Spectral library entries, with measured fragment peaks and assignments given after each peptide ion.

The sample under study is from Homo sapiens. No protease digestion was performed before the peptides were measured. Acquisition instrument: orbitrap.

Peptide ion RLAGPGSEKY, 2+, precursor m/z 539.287
84.044 67 imm E-H2O
84.081 233 imm K-NH3
86.097 64 imm L/I
102.055 56 imm E
110.071 216
126.055 189
129.102 838
136.076 176 imm Y
138.055 500
144.065 86
157.108 25
165.055 52
168.066 202
171.113 69
182.081 88 y1
186.076 139
199.107 42
204.086 201
218.489 30
240.134 98
299.061 32
310.176 92 y2
341.229 25 b3
398.251 46 b4
437.244 29
502.767 18
529.736 37
530.777 35 parent-NH3 2+
533.281 26
552.325 50 b6
557.726 17
601.112 45
604.341 44
611.363 51 a7
616.322 50
621.347 43 b7-H2O
639.355 152 b7
675.381 112
680.319 118 y6
740.406 281 a8
750.382 38 b8-H2O
751.373 28 b8-NH3
753.376 110
768.397 553 b8
772.429 208
785.427 19
789.383 124
807.412 31
817.375 276
829.451 202
855.464 25
873.474 999
875.490 66
878.452 52
879.470 18 b9-NH3
888.444 127
896.491 72 b9
914.503 114
916.445 31
1012.538 55
1031.541 31
1048.554 169
1059.544 109
1077.569 573 parent
P(correct): 0.99

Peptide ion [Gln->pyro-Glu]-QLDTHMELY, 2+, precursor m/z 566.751
84.044 70 a1
84.081 64
86.097 999 imm L/I
91.055 24
101.072 29 imm Q
102.055 42 imm E
110.071 153 imm H
119.049 25
120.081 452
123.044 21
129.066 20
129.101 62
131.049 27
132.102 89
136.075 794 imm Y
141.102 19
143.118 32
146.023 17
147.044 31
165.054 519
166.086 61
182.081 704 y1
197.128 103 a2
218.398 78
225.123 15 b2
233.162 24
237.123 25
239.106 33
245.185 21
275.229 15
295.163 95 y2
304.065 16
304.097 15
340.100 17
340.149 19 b3
370.154 18 internal THM
382.216 15
398.147 36 internal HME
419.122 17
429.966 15
447.115 73
447.340 19
462.184 16
471.186 19
484.711 19
485.698 21
492.780 28
534.230 18
550.264 135 a5
560.246 84 b5-H2O
578.255 462 b5
614.216 37
681.297 87 a6
682.310 19
697.345 39
709.298 379 b6
789.442 22
809.419 23
810.342 69 a7
838.176 19
838.336 977 b7
887.418 61
951.413 113 b8
1047.904 23
P(correct): 0.98